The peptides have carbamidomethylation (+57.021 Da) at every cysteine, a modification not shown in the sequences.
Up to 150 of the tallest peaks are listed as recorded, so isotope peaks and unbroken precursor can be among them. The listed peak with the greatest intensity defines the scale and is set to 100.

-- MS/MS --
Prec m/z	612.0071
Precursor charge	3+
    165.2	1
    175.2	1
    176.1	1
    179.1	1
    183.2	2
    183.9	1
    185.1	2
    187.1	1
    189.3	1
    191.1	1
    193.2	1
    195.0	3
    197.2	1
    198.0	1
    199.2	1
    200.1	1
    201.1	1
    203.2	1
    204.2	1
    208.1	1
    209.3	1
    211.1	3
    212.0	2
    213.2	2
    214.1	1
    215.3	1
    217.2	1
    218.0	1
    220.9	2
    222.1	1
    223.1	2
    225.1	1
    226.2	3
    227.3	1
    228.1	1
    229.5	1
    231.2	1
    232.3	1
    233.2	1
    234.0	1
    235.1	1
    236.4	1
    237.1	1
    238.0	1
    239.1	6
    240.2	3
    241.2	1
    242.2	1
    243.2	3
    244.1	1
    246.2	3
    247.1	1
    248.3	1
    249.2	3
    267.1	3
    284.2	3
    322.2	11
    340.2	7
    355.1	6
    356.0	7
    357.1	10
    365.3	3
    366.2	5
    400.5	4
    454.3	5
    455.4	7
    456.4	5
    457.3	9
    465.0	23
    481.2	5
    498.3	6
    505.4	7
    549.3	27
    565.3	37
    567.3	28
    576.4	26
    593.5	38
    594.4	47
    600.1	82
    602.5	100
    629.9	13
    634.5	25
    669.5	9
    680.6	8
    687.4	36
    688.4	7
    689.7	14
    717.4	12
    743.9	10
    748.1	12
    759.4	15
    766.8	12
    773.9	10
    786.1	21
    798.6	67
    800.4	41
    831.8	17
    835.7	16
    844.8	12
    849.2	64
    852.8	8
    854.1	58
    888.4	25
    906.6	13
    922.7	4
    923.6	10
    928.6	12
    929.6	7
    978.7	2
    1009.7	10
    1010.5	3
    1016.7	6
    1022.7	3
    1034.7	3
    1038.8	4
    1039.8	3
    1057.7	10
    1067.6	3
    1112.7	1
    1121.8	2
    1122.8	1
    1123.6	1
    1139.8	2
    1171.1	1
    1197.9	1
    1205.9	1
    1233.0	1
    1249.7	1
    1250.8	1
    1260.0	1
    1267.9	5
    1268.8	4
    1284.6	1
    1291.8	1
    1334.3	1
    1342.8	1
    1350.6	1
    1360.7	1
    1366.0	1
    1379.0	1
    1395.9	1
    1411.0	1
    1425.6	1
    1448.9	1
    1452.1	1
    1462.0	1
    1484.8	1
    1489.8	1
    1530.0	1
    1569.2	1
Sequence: HTTVQPLEKIETPNVK - weak, 50%; HTTVQPIEKIETPNVK - weak, 50%
Peak labels, assuming the first: 798.6: y14 2+, 849.2: y15 2+, 800.4: y7, 565.3: b10-H2O 2+, 687.4: y6, 567.3: b5, 549.3: b5-H2O, 634.5: y11 2+, 888.4: b8-H2O, 465.0: y8 2+, 786.1: b14-H2O 2+, 835.7: b15-H2O 2+, 759.4: b7-H2O, 689.7: b12 2+ or y12-H2O 2+, 906.6: b8, 629.9: b11-H2O 2+, 748.1: y13 2+, 844.8: b15 2+, 928.6: y8, 322.2: b3-H2O, 1057.7: y9, 457.3: y4, 669.5: y6-H2O, 680.6: b12-H2O 2+, 340.2: b3, 929.6: y8 isotope, 688.4: y6 isotope, 1016.7: b9-H2O, 239.1: b2, 1267.9: y11, 1268.8: y11 isotope, 1034.7: b9, 284.2: b5 2+, 246.2: y2, 211.1: a2

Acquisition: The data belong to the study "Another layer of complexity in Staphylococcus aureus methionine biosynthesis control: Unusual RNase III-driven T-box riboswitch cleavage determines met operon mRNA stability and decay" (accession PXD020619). The sample comes from Staphylococcus aureus subsp. aureus str. Newman. The sample: strain: Newman; material: cells; medium: chemically defined medium without methionine; treatment: methionine addition after methionine deprivation; dose: 10 mM methionine. The proteins were cleaved with trypsin. Fragments were measured at unit resolution, so match them within 0.5 m/z.